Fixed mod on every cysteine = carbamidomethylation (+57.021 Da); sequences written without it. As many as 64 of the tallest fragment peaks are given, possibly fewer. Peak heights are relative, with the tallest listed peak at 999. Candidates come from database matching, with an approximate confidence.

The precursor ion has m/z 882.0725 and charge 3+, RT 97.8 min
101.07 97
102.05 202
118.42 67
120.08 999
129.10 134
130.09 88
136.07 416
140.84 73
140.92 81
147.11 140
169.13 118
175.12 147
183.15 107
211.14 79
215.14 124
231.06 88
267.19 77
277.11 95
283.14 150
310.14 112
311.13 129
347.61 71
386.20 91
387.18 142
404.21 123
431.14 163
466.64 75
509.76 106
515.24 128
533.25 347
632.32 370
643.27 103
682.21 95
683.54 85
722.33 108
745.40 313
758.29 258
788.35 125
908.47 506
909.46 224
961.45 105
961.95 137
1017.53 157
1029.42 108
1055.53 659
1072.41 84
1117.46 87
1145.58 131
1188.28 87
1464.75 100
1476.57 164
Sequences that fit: {"EWGNTSLEEADDEIFYLVEQEK": "90%"}
Modified residues: none | Formula: C117H170N26O44 | Monoisotopic mass: 2643.1864 Da | Precursor error: +3.5 ppm | Matched intensity: 63% | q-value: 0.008 | Protein match: Serine hydroxymethyltransferase (AXG93_313s1130, A0A176VGA1) | Protein positions: 6-27 | Taxon: Marchantia polymorpha | Measured neutral mass: 2643.196 Da | Order taken from the database: E1-L7, E8-E13, Q20-E21
What each peak is:
mz,ion
120.08,imm. F
1055.53,y8
908.47,y7
136.07,imm. Y
632.32,y5
533.25,y4
745.40,y6
102.05,a1
1476.57,b13
431.14,int(EADD)
283.14,int(FY-28)
387.18,y3-17
147.11,y1
129.10,y1-18
311.13,int(FY)
515.24,y4-18
788.35,b7
404.21,y3
101.07,imm. Q
386.20,y3-18
130.09,y1-17
231.06,int(DD)

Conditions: Organism: Marchantia polymorpha. The sample: run type: fraction series; material: thallus with rhizoids; pooled conditions: Tak-1, Tak-2, Mpfer-1, Mpmri-1; extract: strong cation exchange fractionation; fraction: SCX fraction 6. The proteins underwent trypsin digestion. Instrument: Q Exactive Plus (fragmentation by HCD).